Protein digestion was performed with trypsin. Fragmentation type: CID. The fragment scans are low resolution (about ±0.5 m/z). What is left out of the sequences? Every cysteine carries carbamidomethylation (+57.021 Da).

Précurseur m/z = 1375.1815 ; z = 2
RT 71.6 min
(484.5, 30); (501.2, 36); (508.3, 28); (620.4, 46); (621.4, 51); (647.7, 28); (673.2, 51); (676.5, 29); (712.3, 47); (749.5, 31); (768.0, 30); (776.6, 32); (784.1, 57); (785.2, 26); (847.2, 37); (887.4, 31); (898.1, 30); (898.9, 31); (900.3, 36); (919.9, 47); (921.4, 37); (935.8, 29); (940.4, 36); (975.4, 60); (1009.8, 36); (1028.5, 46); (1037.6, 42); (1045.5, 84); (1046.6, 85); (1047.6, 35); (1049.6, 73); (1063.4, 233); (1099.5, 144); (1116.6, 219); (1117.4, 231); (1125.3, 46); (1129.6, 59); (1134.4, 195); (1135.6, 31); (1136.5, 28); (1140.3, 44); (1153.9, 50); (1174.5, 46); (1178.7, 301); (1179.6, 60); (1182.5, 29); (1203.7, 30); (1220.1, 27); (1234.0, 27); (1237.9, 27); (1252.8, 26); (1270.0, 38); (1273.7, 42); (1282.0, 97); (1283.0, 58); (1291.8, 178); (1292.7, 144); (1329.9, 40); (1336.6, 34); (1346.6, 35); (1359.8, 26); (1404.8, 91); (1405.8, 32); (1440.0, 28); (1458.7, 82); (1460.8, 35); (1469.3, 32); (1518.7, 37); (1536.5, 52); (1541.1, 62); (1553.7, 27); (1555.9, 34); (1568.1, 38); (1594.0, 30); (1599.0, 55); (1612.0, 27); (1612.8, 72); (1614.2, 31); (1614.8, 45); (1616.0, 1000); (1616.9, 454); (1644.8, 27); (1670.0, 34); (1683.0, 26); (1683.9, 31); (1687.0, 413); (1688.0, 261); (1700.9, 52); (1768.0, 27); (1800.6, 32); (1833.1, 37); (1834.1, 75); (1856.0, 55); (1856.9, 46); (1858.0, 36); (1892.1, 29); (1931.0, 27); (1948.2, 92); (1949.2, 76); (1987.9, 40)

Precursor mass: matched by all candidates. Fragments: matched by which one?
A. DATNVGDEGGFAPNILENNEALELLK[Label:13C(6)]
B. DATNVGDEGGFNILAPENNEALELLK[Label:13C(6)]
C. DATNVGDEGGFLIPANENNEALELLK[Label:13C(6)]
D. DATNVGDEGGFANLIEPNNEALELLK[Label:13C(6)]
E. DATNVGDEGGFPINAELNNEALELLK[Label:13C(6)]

Option A.

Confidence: 0.99
Matched peaks:
  501.2 b5
  508.3 y4
  621.4 y5
  1045.5 b11-H2O
  1046.6 b11-NH3
  1047.6 b11-NH3 isotope
  1049.6 y9
  1063.4 b11
  1116.6 b12-H2O
  1117.4 b12-NH3
  1134.4 b12
  1135.6 b12 isotope
  1178.7 y10
  1179.6 y10 isotope
  1282.0 y24++
  1291.8 y11
  1292.7 y11 isotope
  1404.8 y12
  1405.8 y12 isotope
  1458.7 b15
  1553.7 b16-H2O
  1599.0 y14-NH3
  1616.0 y14
  1616.9 y14 isotope
  1670.0 y15-NH3
  1687.0 y15
  1688.0 y15 isotope
  1700.9 b17
  1834.1 y16
  1948.2 y18
  1949.2 y18 isotope